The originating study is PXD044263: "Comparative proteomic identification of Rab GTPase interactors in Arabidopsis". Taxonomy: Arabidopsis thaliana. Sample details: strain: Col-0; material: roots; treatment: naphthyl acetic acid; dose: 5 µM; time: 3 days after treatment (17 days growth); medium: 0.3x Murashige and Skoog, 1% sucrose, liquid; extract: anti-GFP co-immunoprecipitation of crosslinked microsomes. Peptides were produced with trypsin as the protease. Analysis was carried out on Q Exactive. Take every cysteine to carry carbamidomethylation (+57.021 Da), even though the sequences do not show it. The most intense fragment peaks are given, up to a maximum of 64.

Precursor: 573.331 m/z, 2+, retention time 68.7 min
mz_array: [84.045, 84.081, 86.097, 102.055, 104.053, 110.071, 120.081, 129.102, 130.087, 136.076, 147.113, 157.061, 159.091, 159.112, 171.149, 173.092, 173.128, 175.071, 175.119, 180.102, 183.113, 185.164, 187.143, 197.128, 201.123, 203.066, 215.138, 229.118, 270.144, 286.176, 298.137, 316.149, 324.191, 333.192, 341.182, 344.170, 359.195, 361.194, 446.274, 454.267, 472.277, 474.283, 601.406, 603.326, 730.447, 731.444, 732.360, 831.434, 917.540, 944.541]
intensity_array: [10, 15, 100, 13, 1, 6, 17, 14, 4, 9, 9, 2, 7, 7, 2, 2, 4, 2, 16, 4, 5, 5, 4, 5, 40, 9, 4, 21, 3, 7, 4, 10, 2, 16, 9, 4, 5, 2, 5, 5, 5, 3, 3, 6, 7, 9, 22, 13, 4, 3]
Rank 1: VESVTALIWK
Certainty: 0.50
Next best: VESVTALLWK (0.50)
Identified fragments (best match): 84.05 imm. E-H2O, 84.08 imm. K-NH3, 86.10 imm. L/I, 102.06 imm. E, 129.10 y1-H2O, 130.09 y1-NH3, 147.11 y1, 159.09 imm. W, 173.09 int. TA, 201.12 a2, 229.12 b2, 286.18 int. TAL, 298.14 b3-H2O, 316.15 b3, 333.19 y2, 446.27 y3, 731.44 y6, 917.54 y8